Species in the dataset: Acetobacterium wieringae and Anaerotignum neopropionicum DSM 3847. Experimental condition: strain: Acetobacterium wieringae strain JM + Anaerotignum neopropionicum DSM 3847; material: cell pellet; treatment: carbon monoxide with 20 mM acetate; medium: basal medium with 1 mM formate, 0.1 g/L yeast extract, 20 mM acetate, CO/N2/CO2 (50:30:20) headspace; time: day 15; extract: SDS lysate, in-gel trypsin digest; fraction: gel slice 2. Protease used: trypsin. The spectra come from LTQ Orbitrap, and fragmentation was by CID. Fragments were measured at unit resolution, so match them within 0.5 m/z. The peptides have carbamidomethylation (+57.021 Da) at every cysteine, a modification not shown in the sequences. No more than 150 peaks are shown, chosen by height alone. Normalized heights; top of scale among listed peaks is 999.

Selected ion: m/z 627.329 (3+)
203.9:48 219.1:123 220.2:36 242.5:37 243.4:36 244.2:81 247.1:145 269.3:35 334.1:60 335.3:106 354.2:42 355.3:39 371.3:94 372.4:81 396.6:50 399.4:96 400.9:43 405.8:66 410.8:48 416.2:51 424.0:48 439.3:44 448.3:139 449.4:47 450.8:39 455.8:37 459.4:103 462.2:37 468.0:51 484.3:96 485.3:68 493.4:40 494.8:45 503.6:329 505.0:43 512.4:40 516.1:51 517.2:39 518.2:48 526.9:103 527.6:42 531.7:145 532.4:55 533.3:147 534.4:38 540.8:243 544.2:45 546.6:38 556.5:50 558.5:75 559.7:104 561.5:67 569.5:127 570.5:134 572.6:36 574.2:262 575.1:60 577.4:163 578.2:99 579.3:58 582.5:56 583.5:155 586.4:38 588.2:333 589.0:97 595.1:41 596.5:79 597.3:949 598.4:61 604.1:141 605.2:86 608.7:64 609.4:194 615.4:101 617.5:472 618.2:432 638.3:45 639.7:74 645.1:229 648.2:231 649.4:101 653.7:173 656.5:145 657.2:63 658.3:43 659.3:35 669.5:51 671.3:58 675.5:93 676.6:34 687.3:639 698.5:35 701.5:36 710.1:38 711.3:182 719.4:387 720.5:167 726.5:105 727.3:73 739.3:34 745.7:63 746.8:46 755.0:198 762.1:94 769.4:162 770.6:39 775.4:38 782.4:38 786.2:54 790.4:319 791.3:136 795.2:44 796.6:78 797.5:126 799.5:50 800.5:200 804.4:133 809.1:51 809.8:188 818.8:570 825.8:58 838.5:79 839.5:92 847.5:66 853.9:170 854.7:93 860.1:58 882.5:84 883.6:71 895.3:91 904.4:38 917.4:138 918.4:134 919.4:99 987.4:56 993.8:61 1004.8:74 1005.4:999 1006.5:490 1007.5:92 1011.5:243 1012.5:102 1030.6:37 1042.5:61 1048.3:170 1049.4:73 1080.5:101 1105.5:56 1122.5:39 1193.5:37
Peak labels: 244.2 (y_2) | 448.3 (b_9²⁺) | 540.8 (b_11²⁺) | 574.2 (y_5) | 575.1 (y_5 isotope) | 588.2 (b_12-H2O²⁺) | 597.3 (b_12²⁺) | 653.7 (b_13²⁺) | 687.3 (y_6) | 711.3 (b_14²⁺) | 800.5 (y_7) | 818.8 (b_16²⁺) | 838.5 (b_8) | 895.3 (b_9) | 1042.5 (y_10) | 1080.5 (b_11) | 1193.5 (b_12)
Match: GCHLGTVLGGQILDSQPK [0.99]
Modifications: only the fixed ones | Molecular formula: C80H134N24O26S | Share of listed intensity explained: 24% | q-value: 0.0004 | Protein: Methyl-accepting chemotaxis protein 4 (mcp4_1, A0A136WIZ1)